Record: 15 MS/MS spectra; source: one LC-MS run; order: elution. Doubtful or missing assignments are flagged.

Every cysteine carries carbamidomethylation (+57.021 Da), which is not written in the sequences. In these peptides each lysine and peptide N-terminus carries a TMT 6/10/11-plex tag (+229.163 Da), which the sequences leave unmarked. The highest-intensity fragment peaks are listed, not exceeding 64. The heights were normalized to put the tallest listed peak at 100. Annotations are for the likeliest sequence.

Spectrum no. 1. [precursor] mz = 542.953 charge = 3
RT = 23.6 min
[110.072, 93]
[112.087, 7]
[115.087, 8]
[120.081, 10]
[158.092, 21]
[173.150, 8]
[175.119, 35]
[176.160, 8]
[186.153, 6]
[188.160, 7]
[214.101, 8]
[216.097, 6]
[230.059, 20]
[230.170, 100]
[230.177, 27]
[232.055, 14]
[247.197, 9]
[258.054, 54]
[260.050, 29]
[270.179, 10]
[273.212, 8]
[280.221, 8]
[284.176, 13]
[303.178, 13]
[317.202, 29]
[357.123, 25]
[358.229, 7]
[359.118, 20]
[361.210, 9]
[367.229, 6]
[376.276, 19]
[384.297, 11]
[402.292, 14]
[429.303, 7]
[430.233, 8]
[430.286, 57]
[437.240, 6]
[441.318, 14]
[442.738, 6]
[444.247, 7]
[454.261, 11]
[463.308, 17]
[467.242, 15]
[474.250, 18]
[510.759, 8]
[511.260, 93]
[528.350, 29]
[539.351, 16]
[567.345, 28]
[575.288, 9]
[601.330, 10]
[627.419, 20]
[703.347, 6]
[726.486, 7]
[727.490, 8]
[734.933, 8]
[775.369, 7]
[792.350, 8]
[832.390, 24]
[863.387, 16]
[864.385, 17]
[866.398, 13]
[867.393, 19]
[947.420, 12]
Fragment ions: -
Suggested sequence: not identified

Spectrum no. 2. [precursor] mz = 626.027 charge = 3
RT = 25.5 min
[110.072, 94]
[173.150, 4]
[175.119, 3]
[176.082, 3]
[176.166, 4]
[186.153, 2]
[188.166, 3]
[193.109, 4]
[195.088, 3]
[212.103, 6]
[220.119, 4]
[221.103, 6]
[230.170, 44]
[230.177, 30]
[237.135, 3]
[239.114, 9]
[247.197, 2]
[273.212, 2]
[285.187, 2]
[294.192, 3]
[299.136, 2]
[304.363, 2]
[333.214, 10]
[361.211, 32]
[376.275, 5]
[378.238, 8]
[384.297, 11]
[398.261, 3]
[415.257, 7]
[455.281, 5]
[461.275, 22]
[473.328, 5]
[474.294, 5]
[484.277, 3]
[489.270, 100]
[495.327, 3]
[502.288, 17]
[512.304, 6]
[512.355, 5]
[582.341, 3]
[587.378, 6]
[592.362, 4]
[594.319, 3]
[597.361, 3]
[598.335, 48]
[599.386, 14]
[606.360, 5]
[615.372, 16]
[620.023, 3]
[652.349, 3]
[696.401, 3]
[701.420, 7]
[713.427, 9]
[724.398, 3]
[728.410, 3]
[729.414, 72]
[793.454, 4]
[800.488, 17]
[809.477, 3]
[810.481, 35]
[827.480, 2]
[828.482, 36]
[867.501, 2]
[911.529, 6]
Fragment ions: -
Suggested sequence: unassigned

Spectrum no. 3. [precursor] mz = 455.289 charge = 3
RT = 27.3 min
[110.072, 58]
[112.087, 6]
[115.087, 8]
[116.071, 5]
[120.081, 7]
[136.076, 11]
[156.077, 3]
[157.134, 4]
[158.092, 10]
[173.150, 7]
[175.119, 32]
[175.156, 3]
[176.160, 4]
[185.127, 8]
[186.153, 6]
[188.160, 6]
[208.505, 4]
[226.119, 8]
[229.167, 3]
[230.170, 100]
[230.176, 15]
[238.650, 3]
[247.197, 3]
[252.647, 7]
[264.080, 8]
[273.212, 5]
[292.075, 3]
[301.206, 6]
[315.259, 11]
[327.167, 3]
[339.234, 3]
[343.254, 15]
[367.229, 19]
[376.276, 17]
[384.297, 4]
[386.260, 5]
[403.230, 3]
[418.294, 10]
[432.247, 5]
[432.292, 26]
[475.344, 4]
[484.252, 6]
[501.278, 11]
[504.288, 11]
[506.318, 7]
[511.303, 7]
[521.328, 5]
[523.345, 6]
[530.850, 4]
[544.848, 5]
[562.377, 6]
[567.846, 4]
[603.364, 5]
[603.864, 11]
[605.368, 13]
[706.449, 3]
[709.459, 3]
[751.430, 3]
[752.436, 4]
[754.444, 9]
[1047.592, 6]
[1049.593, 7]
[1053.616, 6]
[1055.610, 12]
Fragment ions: 175.12 y1 +R | 501.28 y4 +PQT | 511.30 y6^2 +YK | 343.25 b1 +I | 506.32 b2 +Y | 432.29 b3^2 +K | 544.85 b5^2 +PQ | 158.09 y1-NH3 | 484.25 y4-NH3 | 315.26 a1 | 327.17 int. PQT | 112.09 imm(R-NH3) | 136.08 imm(Y) | 230.17 tag ion
Suggested sequence: IYKPQTR - 70%

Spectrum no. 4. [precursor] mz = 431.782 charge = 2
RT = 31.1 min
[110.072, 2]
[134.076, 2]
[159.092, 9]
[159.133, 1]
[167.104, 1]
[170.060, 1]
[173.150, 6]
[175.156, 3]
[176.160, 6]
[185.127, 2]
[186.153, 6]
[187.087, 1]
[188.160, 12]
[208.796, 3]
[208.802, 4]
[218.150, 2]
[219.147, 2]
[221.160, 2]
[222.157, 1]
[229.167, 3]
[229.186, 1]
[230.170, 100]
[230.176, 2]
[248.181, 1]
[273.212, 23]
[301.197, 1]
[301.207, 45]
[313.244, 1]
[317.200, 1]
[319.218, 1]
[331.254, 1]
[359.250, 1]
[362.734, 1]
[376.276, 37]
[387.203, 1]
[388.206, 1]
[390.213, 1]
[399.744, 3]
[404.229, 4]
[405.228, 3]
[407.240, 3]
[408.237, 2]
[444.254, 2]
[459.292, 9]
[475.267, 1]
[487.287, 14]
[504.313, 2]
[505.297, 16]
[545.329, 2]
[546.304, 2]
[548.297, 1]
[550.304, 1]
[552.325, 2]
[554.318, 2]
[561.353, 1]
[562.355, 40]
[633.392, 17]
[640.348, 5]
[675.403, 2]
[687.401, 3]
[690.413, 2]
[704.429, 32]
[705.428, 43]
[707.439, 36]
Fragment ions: -
Suggested sequence: none found

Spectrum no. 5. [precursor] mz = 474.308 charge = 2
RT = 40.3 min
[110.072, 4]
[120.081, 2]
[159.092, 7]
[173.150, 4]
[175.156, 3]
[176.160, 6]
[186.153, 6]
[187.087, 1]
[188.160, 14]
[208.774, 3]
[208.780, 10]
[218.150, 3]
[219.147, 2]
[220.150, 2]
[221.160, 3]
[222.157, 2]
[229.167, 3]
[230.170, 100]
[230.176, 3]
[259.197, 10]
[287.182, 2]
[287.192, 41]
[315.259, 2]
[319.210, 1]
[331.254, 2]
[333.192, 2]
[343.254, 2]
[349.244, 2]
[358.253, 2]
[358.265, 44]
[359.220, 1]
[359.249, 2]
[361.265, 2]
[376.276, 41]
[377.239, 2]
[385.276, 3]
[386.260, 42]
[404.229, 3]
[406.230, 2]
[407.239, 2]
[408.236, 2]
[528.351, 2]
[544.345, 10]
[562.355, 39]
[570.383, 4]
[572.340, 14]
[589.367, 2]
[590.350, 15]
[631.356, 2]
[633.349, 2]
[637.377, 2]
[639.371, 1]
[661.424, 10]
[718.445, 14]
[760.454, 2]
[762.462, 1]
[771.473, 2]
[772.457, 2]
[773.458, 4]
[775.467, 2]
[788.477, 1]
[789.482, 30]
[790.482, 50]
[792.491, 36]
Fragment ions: -
Suggested sequence: unassigned

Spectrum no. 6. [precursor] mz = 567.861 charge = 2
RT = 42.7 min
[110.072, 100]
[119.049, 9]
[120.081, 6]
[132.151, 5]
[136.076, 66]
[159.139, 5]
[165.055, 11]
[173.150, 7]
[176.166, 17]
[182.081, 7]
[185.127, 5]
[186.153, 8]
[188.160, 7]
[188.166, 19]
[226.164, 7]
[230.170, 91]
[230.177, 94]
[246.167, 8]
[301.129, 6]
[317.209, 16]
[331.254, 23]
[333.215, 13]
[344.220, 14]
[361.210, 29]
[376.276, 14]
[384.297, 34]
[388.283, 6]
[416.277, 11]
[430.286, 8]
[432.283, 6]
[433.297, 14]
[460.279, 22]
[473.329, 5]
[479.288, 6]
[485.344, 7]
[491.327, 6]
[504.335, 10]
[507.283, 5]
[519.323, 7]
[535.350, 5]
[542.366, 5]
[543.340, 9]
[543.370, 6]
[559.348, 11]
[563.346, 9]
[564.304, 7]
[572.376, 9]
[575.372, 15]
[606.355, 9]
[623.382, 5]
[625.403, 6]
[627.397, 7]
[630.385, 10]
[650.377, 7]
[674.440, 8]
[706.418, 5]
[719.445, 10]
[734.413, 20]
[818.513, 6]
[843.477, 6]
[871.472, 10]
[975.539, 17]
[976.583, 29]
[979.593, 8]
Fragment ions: -
Suggested sequence: no reliable match

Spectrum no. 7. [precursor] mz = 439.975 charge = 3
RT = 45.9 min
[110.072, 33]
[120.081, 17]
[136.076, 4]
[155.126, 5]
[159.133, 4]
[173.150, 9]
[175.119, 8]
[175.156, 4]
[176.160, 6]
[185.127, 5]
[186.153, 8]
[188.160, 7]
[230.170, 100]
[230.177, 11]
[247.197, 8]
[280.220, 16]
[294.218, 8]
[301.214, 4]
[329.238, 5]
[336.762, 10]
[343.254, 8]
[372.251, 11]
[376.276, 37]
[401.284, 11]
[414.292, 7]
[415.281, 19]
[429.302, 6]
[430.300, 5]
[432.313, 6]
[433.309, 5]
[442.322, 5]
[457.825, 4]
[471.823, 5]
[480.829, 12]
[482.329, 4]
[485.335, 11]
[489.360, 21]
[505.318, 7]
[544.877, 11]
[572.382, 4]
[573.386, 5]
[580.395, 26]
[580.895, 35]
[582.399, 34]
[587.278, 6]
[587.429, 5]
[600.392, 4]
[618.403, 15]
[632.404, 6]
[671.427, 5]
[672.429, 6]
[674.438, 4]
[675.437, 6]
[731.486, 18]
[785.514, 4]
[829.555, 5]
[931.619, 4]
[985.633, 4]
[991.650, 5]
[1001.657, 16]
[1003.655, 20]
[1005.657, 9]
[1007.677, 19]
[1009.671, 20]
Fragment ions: -
Suggested sequence: unidentified

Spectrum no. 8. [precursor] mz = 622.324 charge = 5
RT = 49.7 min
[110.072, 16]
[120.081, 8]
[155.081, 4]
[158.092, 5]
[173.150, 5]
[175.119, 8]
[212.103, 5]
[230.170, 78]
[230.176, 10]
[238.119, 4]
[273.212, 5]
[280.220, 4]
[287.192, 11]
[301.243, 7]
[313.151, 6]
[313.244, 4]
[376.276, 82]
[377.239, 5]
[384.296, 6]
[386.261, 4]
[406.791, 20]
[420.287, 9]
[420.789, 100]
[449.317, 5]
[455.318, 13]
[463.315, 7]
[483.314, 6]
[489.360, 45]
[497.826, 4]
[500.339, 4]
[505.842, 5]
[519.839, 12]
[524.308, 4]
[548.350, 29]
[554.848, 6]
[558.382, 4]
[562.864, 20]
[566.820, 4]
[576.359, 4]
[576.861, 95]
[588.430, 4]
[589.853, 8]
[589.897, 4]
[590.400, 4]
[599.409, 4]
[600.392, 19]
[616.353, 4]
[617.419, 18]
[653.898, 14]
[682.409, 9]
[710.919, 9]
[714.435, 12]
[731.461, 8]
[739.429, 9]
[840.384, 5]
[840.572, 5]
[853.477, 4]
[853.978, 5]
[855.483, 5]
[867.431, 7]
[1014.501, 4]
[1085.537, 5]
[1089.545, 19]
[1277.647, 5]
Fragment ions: -
Suggested sequence: none found

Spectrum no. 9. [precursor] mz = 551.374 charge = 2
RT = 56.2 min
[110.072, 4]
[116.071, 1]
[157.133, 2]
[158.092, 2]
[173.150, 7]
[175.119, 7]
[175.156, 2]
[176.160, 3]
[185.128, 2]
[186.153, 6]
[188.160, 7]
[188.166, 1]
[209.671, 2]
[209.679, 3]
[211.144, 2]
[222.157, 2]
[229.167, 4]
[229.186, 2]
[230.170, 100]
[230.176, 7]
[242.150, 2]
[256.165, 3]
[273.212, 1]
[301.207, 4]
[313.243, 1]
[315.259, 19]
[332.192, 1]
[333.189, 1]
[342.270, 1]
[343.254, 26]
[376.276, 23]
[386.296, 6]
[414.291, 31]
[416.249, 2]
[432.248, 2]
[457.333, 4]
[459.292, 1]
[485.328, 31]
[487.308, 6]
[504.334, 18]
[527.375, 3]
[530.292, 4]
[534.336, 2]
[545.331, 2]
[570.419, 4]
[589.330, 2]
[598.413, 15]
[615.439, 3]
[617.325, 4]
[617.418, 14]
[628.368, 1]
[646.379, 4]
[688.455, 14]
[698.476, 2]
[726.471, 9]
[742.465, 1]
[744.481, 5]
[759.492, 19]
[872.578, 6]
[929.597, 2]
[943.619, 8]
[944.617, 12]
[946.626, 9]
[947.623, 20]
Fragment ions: 376.28 y1 +K | 504.33 y3 +GA | 617.42 y4 +I | 688.46 y5 +A | 301.21 b1 +A | 414.29 b2 +L | 485.33 b3 +A | 598.41 b4 +I | 726.47 b6 +GA | 487.31 y3-NH3 | 273.21 a1 | 386.30 a2 | 457.33 a3 | 570.42 a4 | 698.48 a6 | 242.15 int. AIG | 230.17 tag ion
Suggested sequence: ALAIGAK - 40%

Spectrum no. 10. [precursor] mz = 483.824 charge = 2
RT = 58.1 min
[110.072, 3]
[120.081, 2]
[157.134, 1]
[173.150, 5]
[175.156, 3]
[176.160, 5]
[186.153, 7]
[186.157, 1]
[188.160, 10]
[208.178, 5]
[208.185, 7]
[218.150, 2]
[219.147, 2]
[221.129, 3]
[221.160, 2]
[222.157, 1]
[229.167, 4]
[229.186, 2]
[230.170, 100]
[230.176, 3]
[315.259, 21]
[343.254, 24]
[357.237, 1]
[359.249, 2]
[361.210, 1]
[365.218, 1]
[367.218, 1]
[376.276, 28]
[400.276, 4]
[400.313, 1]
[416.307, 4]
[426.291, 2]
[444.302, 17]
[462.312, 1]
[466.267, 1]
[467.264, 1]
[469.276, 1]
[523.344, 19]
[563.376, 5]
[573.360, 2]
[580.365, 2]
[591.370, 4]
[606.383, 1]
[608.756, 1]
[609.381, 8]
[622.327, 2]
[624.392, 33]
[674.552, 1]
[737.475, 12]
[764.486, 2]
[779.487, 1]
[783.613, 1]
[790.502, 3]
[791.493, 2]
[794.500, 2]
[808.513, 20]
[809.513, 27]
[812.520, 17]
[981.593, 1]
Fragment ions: -
Suggested sequence: no peptide assigned

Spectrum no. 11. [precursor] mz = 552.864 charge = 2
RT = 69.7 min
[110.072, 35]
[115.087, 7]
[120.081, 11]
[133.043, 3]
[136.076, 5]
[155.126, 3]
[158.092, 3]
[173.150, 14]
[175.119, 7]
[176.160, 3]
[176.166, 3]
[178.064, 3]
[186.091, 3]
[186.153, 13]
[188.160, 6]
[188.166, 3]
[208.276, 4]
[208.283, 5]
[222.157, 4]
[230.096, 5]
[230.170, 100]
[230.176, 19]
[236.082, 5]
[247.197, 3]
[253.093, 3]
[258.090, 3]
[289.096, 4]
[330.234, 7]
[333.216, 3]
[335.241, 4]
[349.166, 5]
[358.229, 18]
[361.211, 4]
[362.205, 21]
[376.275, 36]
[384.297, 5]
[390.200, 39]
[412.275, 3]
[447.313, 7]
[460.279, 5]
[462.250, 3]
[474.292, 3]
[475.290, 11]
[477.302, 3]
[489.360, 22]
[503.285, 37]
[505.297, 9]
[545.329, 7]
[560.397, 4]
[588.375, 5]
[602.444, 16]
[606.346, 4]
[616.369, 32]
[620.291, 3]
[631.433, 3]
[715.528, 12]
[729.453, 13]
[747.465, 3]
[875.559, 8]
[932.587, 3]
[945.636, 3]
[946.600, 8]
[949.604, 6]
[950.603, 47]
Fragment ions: -
Suggested sequence: none found

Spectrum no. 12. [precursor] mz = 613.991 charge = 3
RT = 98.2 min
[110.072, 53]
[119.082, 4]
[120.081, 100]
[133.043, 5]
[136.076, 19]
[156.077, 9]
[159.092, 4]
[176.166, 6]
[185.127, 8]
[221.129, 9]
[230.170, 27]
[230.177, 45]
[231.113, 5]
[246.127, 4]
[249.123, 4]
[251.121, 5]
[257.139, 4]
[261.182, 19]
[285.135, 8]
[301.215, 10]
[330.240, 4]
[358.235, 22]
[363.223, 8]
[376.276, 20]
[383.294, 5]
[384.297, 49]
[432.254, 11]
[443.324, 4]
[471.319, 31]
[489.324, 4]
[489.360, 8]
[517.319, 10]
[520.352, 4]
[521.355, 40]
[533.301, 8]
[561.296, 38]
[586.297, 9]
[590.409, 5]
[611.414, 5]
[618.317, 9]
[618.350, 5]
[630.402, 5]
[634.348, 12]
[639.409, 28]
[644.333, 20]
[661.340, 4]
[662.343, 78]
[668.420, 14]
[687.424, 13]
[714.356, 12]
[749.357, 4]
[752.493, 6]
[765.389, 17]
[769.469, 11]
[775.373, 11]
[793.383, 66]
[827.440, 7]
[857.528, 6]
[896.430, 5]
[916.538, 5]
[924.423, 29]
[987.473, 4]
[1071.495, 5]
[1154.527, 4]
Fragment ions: -
Suggested sequence: not identified

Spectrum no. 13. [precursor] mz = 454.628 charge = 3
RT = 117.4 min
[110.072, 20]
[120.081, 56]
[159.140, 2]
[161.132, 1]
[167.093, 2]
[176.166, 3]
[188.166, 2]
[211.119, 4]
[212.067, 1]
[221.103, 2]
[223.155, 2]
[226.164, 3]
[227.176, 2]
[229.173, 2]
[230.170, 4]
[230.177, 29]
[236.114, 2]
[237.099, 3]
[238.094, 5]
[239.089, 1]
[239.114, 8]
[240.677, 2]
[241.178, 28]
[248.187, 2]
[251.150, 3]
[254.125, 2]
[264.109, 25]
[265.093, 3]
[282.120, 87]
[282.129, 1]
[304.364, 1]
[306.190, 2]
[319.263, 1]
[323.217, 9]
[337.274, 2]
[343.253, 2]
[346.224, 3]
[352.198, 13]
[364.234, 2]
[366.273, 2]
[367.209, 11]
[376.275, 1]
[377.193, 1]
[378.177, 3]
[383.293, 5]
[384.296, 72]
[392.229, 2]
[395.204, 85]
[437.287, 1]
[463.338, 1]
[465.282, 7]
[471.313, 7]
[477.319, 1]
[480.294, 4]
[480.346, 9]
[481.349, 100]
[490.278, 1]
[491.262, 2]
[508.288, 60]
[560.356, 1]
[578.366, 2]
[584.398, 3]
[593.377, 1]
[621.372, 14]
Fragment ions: -
Suggested sequence: no reliable match

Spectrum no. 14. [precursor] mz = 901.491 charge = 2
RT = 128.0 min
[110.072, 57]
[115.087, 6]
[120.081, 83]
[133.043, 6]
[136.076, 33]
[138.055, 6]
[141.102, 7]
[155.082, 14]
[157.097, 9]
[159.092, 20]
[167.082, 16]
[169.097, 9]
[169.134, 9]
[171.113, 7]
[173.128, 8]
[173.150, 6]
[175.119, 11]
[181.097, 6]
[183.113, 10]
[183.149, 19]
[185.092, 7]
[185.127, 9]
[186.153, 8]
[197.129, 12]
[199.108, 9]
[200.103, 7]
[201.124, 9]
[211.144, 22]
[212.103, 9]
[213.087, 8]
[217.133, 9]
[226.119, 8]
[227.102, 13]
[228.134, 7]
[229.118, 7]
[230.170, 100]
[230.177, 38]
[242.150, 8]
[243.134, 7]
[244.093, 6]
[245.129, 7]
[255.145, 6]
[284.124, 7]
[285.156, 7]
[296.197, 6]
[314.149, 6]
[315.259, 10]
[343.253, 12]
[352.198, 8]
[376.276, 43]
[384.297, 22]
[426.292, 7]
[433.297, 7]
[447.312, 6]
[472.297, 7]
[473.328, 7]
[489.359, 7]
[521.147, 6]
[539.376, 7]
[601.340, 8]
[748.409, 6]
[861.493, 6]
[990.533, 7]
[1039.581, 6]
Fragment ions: 175.12 y1 +R | 343.25 b1 +I | 472.30 b2 +E | 601.34 b3 +E | 748.41 b4 +F | 861.49 b5 +L | 990.53 b6 +E | 255.15 y2-NH3 | 352.20 y3-NH3 | 315.26 a1 | 120.08 imm(F) | 133.04 imm(C(cam)) | 230.17 tag ion
Suggested sequence: IEEFLEAVLCPPR - 75%

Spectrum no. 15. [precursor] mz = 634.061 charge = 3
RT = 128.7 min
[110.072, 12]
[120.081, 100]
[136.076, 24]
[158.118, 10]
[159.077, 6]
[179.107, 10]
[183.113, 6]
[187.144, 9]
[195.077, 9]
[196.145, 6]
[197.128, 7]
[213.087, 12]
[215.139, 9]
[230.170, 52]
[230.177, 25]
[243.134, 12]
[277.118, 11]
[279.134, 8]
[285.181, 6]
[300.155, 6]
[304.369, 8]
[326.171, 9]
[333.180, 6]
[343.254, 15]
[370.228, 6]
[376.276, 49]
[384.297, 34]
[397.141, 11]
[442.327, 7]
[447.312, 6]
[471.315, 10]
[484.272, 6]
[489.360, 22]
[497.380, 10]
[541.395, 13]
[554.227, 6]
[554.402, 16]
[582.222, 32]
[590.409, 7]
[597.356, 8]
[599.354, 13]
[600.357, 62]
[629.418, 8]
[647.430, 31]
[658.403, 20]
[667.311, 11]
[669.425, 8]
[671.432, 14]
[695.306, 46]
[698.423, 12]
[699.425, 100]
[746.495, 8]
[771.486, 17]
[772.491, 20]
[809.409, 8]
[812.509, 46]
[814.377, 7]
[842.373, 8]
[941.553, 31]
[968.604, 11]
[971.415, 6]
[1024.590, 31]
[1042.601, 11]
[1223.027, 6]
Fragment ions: -
Suggested sequence: unidentified

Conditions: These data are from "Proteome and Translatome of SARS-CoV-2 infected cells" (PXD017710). Origin (species): Homo sapiens. Human cells were infected with SARS-CoV-2 and their proteome and translatome were profiled at 2, 6, 10 and 24 hours after infection. Samples were multiplexed with TMT labelling, with a bridge channel of control sample, and the pooled multiplex was fractionated by high-pH reversed-phase chromatography. The sample: run type: fraction series; material: cells; fraction: 7. Proteolysis was carried out with trypsin. For these measurements the instrument was Q Exactive HF and fragmentation was done by HCD.